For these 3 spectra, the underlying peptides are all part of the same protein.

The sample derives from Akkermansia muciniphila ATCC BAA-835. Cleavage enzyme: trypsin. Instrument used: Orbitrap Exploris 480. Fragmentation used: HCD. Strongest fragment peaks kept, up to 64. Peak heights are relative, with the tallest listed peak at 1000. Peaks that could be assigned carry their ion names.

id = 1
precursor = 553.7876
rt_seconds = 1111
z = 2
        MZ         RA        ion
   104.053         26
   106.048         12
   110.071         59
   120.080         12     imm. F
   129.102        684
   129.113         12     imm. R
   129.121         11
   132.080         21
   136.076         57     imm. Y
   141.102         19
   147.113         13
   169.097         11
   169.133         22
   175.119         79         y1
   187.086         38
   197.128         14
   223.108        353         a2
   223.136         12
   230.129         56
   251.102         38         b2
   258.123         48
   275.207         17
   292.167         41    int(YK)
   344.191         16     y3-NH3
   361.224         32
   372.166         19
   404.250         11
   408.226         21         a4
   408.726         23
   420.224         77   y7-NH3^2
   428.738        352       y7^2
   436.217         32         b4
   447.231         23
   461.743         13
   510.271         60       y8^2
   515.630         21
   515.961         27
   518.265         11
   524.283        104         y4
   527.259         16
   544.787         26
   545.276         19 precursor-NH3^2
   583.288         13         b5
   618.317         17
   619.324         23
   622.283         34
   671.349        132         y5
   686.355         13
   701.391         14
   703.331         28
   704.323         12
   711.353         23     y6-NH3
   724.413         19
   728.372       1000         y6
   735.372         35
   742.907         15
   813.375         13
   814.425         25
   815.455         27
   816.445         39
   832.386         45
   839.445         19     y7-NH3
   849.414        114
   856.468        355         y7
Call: SYKGFYSVR
Assignment confidence: confident, 99%

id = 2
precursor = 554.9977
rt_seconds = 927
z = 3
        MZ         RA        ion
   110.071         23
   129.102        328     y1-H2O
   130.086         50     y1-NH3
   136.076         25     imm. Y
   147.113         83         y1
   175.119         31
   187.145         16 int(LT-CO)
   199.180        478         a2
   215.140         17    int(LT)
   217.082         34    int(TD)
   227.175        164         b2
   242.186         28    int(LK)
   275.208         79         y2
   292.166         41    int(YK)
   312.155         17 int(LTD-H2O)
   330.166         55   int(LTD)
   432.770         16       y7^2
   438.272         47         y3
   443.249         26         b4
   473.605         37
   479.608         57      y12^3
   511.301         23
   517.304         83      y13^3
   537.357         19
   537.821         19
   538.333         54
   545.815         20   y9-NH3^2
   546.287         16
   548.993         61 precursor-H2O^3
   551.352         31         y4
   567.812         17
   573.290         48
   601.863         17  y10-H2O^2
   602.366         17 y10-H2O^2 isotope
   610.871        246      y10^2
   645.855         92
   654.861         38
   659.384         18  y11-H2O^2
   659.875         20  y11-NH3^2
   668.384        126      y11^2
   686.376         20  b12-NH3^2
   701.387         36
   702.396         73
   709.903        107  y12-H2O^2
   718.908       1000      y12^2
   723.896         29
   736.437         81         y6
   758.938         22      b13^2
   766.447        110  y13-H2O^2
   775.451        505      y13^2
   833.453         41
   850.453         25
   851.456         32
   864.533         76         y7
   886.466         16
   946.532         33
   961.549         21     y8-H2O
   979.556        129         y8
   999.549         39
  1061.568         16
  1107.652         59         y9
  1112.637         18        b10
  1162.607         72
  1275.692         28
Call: ILTDLKDKGQLYKK
Assignment confidence: confident, 99%

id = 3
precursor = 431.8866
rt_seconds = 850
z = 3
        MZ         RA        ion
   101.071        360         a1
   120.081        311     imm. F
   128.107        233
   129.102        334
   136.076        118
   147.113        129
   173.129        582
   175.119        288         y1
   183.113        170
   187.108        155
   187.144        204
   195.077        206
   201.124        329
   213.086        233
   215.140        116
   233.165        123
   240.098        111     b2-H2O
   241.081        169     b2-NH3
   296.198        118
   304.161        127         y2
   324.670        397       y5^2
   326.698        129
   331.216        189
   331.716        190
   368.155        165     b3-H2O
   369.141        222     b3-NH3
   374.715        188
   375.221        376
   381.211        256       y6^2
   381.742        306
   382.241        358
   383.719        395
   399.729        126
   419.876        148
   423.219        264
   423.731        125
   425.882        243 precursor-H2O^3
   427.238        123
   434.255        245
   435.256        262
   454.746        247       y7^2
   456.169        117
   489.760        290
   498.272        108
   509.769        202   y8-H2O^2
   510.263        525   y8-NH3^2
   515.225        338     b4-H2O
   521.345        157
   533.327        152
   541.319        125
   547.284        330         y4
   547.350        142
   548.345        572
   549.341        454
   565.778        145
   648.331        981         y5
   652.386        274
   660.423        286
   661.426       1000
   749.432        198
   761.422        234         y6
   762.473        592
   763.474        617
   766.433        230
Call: QEQFLTDKER
Assignment confidence: confident, 99%

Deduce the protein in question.
Methionine--tRNA ligase (Amuc_2103, B2UPN4).

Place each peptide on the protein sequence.
ILTDLKDKGQLYKK (119-132), SYKGFYSVR (133-141), QEQFLTDKER (142-151).

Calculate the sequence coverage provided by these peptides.
33 of 550 residues covered (6%).